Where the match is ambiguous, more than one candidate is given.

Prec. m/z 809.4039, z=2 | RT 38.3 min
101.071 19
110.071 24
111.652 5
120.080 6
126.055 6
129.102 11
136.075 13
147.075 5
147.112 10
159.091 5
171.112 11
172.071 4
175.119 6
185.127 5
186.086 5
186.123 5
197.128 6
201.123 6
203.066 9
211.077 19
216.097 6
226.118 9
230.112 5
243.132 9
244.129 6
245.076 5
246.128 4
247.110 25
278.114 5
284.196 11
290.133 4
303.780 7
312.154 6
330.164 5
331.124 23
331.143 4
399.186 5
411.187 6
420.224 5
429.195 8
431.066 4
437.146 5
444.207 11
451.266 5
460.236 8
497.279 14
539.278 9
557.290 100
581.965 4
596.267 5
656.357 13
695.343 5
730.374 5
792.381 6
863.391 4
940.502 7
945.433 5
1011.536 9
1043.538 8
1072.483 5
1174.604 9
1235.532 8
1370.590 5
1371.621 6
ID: SDQLYANAVVPPSEK [99%]
PTMs: none
Chemical formula: C71H112N18O25
Calculated monoisotopic mass: 1616.8046 Da
Precursor mass error: -7.0 ppm
Explained intensity: 48%
Bond coverage: 10 of 14
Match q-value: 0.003
Cleavage: one end was not made by the enzyme
Residues whose order the peaks leave open: S1-D2, N7-A8, P12-E14
Matched peaks: imm. Q at 101.071, y1-H2O at 129.102, imm. Y at 136.075, y1 at 147.112, AV internal at 171.112, AN internal at 186.086, VP internal at 197.128, b2 at 203.066, b3 at 331.124, PPSE internal at 411.187, b4 at 444.207, y4 at 460.236, y5-H2O at 539.278, y5 at 557.290, y6 at 656.357, b8 at 863.391, y9 at 940.502, b9-NH3 at 945.433, y10 at 1011.536, y11 at 1174.604

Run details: The sample analysed here came from Actinia fragacea. Sample conditions: extract: SDT buffer protein extract, trypsin digest. The peptides result from digestion with trypsin. The mass spectrometer used was Q Exactive HF, with HCD as the fragmentation method.